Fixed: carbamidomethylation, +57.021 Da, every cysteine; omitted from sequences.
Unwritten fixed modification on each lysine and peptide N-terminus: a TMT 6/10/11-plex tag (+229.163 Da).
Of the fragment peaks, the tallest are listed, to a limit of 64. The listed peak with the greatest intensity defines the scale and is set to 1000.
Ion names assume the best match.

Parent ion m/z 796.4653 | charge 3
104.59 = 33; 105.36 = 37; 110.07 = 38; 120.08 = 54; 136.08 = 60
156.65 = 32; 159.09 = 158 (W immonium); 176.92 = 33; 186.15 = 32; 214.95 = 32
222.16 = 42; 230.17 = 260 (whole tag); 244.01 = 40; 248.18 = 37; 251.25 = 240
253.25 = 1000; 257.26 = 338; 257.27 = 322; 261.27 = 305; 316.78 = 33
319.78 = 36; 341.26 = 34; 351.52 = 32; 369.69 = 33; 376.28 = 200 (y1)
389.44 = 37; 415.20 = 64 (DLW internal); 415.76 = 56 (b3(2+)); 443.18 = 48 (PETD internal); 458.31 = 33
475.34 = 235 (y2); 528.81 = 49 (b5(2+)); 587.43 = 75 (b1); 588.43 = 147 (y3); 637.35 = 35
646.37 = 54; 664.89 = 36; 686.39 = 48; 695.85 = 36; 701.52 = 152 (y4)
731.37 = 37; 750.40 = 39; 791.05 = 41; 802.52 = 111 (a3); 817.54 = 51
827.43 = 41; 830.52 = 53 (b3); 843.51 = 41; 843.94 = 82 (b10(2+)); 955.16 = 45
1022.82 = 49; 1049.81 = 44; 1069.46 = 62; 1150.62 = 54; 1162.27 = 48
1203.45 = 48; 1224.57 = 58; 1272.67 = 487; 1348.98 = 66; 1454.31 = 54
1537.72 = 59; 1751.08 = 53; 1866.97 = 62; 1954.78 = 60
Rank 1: KNEPETDLWDLLVK (99%)
PTMs: only the fixed ones
Error: +1.0 ppm
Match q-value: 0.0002
From protein: HECT-type E3 ubiquitin transferase (MGAL_10B066880, A0A8B6G1D3)
Species: Mytilus galloprovincialis
Observed mass: 2386.374 Da
Residues the ladder does not order: N2-E3, P4-E5, T6-D10

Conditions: Organism of origin: Mytilus galloprovincialis. Conditions of this sample: material: oocytes; multiplexed conditions: seawater control, DMSO 1.5 M, ethylene glycol 1.5 M, each cryoprotectant with flash freezing or monitored slow freezing; fraction: 6. enzyme=trypsin. The experiment used LTQ Orbitrap Elite as its mass spectrometer.